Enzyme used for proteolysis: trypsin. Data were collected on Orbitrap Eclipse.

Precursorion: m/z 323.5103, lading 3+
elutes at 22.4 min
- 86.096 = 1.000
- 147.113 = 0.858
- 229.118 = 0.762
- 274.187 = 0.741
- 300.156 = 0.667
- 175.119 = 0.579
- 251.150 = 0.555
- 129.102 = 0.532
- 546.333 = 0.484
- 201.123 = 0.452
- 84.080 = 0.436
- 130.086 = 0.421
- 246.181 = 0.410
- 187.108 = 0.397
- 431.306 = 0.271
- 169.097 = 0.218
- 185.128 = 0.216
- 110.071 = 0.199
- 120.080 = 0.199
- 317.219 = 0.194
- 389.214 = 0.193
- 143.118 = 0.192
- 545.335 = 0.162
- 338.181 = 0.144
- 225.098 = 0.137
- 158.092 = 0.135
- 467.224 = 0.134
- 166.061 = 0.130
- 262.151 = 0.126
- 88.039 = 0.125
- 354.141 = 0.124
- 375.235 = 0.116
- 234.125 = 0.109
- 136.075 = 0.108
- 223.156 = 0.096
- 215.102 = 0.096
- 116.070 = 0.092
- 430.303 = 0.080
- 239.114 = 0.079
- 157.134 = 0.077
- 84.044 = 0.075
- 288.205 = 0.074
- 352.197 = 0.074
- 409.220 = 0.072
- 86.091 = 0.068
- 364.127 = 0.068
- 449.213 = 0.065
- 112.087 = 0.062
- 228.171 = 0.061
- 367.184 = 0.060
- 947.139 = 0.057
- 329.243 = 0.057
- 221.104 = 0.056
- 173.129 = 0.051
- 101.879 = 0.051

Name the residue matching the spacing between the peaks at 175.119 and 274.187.
The spacing of 99.068 matches valine (V), whose residue mass is 99.068.

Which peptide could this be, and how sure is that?
LHTDLDVR
Estimated confidence: 0.99
Alternative assignments: none close

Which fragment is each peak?
86.10: L/I immonium
274.19: y2
175.12: y1
251.15: b2
110.07: H immonium
389.21: y3
158.09: y1-NH3
467.22: b4
88.04: D immonium
354.14: int(HTD)
223.16: a2
352.20: b3
449.21: b4-H2O
112.09: R-NH3 immonium

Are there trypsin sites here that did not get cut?
Count: 0.

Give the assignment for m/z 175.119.
At m/z 175.119 the ion is y1, which denotes the last residue (R), charge 1+.